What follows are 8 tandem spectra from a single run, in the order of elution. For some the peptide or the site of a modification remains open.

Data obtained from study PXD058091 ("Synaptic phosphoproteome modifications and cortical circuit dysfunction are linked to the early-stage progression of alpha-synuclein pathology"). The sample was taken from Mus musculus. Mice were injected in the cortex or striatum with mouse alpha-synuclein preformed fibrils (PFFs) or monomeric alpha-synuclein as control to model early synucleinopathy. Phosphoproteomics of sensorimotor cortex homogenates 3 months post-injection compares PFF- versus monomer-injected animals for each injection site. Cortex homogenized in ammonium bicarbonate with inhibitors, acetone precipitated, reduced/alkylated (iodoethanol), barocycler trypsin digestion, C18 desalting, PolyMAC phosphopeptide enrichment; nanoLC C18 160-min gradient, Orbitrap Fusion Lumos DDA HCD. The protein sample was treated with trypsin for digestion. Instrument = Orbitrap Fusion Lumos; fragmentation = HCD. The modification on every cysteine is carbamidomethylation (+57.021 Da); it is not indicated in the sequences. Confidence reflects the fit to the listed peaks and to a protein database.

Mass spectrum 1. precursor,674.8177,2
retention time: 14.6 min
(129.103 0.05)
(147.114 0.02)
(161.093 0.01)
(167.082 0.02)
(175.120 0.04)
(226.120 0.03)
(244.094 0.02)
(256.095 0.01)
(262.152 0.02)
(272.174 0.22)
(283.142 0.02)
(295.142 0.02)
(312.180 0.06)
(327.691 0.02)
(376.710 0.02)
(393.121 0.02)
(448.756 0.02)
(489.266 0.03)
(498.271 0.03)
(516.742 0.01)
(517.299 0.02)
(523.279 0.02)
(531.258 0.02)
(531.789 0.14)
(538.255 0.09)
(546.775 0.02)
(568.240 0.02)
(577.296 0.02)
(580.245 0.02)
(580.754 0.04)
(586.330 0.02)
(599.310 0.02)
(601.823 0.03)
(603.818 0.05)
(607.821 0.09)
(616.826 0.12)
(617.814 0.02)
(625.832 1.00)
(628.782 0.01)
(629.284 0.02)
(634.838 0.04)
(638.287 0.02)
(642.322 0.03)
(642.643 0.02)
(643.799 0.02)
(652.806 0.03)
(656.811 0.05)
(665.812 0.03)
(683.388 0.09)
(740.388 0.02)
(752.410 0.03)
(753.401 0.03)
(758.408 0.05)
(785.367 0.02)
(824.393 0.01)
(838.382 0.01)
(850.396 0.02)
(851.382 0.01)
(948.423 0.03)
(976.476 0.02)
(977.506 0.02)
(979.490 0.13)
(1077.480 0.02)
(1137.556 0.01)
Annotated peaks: 175.12 = y1 +R, 272.17 = y2 +P, 498.27 = y4 +PE, 327.69 = y5 2+ +R, 448.76 = y7 2+ +LE, 851.38 = b7, 948.42 = b8 +P, 1077.48 = b9 +E, 531.79 = y9-H3PO4 2+, 753.40 = b7-H3PO4, 979.49 = b9-H3PO4, 161.09 = a2, 625.83 = parent-H3PO4 2+, 665.81 = parent-H2O 2+
Shortlist:
- STPS(ph)LERPEPR | low
- S(ph)TPSLERPEPR | very low
The doubt is over which residue is modified.

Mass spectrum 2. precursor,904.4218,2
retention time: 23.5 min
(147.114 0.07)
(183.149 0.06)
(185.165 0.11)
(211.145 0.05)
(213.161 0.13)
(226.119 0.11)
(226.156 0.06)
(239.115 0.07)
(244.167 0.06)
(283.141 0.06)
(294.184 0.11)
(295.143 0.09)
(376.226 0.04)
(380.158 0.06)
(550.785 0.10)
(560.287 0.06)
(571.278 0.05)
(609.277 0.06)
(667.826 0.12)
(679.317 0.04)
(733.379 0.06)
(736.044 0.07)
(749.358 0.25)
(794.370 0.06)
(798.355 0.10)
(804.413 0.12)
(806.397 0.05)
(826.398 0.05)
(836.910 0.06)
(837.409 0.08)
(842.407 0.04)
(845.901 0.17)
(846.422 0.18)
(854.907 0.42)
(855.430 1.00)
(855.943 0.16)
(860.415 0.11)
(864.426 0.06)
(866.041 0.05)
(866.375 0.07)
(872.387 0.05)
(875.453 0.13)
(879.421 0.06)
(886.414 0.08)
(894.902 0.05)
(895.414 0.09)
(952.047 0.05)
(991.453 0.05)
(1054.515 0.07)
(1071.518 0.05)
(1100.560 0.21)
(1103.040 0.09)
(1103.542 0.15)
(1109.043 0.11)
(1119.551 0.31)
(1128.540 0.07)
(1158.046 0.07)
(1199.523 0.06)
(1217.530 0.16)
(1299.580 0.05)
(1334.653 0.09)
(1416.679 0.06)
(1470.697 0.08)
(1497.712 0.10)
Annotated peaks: 147.11 = y1 +K, 294.18 = y2 +F, 1217.53 = y10, 609.28 = y10 2+, 798.36 = y13 2+ +YSQ, 213.16 = b2 +VI, 376.23 = b3 +Y, 1119.55 = y10-H3PO4, 1199.52 = y10-H2O, 560.29 = y10-H3PO4 2+, 1334.65 = y12-H3PO4, 667.83 = y12-H3PO4 2+, 1497.71 = y13-H3PO4, 749.36 = y13-H3PO4 2+, 1416.68 = b13-H3PO4, 185.17 = a2, 855.43 = parent-H3PO4 2+, 895.41 = parent-H2O 2+, 226.12 = int(QP)
Shortlist:
- VIYSQPSTRS(ph)EGEFK | low
- VIYSQPS(ph)TRSEGEFK | very low
- VIYSQPST(ph)RSEGEFK | very low
The doubt is over which residue is modified.

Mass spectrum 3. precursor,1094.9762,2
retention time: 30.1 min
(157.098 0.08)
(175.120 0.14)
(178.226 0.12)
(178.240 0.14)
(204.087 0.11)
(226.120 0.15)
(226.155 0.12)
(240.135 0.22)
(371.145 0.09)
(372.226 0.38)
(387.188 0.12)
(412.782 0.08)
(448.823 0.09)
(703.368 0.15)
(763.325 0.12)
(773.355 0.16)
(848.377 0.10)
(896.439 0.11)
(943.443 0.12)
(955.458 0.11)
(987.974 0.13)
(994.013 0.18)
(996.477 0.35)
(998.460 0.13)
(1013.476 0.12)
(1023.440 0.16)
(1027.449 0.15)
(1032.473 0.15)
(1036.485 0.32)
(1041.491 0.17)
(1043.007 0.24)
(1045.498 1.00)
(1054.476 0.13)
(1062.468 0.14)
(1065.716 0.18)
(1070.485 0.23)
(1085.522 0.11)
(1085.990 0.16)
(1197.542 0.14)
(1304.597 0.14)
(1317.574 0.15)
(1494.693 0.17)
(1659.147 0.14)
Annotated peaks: none made
Shortlist: no peptide assigned

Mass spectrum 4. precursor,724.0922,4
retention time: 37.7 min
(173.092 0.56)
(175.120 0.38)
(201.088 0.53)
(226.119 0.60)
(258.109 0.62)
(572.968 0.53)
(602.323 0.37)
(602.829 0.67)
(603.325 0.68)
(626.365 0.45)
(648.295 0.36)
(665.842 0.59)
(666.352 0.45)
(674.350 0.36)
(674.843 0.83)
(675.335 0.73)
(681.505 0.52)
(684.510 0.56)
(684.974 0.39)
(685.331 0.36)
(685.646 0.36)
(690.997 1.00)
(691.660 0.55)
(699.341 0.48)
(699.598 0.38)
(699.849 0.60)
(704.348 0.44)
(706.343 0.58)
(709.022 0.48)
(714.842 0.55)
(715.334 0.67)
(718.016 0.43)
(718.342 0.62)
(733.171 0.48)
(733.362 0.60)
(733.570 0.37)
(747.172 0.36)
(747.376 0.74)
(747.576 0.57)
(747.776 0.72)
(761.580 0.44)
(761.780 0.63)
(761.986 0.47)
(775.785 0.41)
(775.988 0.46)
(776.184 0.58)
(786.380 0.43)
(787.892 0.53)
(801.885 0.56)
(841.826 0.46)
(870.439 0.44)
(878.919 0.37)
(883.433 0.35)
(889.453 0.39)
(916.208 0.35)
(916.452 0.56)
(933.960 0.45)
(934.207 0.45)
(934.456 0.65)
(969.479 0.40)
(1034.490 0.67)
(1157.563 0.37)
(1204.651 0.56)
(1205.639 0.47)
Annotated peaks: none made
Shortlist: none found

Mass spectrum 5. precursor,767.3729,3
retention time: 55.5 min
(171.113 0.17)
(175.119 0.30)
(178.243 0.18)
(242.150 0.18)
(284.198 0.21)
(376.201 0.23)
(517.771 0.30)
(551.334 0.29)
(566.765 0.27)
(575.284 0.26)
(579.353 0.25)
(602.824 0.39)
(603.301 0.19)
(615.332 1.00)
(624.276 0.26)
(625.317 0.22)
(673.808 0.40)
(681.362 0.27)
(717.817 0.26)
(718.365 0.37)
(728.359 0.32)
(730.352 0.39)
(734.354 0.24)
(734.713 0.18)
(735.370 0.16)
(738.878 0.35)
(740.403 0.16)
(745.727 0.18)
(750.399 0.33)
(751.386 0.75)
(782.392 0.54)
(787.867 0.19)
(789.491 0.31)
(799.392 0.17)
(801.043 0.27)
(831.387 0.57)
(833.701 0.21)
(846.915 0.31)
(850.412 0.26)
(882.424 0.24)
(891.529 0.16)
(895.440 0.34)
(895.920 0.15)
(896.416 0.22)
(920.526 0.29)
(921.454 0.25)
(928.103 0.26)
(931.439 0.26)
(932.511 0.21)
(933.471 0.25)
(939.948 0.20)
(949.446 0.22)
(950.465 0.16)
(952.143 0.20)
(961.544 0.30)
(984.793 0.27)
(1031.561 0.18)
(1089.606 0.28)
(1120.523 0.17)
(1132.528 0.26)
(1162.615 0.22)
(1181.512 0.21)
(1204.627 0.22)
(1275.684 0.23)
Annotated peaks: none made
Shortlist: none found

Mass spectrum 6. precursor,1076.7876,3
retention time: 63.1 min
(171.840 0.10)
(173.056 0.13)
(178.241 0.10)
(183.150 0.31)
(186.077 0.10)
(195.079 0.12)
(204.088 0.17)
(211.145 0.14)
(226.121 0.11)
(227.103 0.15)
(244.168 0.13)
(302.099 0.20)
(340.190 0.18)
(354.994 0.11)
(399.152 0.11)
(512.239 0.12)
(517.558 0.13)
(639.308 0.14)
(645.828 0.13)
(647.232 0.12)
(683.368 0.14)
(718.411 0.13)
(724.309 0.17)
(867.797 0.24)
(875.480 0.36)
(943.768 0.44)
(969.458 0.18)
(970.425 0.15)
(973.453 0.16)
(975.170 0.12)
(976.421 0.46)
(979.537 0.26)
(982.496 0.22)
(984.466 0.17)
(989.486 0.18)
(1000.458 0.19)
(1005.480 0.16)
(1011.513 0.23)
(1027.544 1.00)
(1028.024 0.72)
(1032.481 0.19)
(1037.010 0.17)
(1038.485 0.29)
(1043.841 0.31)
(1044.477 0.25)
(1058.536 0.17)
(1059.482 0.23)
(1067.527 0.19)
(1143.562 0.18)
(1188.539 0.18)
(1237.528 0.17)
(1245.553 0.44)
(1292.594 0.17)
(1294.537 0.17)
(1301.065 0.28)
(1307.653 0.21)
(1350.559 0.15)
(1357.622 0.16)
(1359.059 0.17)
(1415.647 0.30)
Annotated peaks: 718.41 = y6, 1237.53 = y20 2+, 1294.54 = y21 2+ +N, 1359.06 = y22 2+ +E, 976.42 = y24 3+ +PI, 173.06 = b2 +DG, 302.10 = b3 +E, 399.15 = b4 +P, 512.24 = b5 +I, 1059.48 = y18-H3PO4 2+, 1188.54 = y20-H3PO4 2+, 1245.55 = y21-H3PO4 2+, 1350.56 = y22-NH3 2+
Shortlist:
- DGEPIENEEEDDEKHIFS(ph)DDSSELTIR | low
- DGEPIENEEEDDEKHIFSDDS(ph)SELTIR | low
The doubt is over which residue is modified.

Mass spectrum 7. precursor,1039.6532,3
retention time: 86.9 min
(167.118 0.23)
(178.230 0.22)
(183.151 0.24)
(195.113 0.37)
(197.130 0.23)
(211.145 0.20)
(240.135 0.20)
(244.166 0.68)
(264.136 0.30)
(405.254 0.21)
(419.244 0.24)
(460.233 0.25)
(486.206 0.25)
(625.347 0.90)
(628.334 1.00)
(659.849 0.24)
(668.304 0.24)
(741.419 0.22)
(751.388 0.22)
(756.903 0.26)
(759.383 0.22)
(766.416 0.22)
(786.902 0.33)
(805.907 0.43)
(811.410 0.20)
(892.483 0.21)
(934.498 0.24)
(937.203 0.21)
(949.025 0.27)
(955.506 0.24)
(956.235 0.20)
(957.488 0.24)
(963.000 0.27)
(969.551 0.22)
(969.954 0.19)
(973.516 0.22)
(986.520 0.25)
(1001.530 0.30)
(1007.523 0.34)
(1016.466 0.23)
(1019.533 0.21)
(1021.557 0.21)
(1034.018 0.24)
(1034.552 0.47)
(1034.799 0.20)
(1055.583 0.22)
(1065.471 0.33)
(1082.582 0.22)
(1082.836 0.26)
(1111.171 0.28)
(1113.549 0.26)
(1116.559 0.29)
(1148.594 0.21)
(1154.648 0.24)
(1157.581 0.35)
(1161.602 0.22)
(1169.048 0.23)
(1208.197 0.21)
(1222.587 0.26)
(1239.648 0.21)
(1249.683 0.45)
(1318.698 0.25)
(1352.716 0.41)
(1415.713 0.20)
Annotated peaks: none made
Shortlist: unidentified

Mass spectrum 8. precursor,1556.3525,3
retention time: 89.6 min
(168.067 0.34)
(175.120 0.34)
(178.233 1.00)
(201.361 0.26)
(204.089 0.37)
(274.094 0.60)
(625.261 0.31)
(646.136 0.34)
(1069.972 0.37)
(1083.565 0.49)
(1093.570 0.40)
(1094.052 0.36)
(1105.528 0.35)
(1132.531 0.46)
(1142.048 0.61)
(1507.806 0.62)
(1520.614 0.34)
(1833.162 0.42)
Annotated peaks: none made
Shortlist: none found